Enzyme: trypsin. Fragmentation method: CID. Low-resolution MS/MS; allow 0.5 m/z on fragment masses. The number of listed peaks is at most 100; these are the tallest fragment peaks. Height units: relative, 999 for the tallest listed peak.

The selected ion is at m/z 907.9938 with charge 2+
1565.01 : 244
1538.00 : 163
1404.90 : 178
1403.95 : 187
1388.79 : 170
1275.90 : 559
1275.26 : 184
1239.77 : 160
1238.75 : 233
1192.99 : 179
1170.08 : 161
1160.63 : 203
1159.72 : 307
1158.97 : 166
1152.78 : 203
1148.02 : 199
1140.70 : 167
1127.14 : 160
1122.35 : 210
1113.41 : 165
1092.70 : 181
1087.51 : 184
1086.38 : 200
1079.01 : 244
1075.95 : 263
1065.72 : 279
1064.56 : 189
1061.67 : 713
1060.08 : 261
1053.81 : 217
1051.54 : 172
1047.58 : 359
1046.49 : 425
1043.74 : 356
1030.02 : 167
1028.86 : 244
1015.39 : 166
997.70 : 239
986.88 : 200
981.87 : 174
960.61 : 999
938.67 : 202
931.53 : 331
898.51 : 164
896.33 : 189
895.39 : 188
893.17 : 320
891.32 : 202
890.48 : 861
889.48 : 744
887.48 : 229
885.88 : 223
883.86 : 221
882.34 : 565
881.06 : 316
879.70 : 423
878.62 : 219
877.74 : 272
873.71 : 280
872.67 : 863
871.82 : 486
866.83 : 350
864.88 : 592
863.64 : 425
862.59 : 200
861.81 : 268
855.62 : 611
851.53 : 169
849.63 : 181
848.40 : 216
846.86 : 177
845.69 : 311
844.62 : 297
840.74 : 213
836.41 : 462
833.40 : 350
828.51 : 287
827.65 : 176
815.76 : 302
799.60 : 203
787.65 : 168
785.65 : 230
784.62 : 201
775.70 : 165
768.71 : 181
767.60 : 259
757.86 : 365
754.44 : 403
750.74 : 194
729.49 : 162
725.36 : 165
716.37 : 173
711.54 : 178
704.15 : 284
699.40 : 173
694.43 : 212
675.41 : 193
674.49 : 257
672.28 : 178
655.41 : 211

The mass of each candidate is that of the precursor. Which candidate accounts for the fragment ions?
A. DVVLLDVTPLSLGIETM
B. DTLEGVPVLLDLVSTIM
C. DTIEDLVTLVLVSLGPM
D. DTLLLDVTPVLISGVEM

Candidate A: DVVLLDVTPLSLGIETM. Matched b and y ions: 13 for A, 2 for B, 4 for C and 1 for D.

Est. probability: 99%
Annotated peaks: y8 (863.64), y9 (960.61), y10 (1061.67), y12 (1275.90), y13 (1388.79), b6 (655.41), b7 (754.44), b8 (855.62), b10 (1065.72), b11 (1152.78), b15 (1565.01)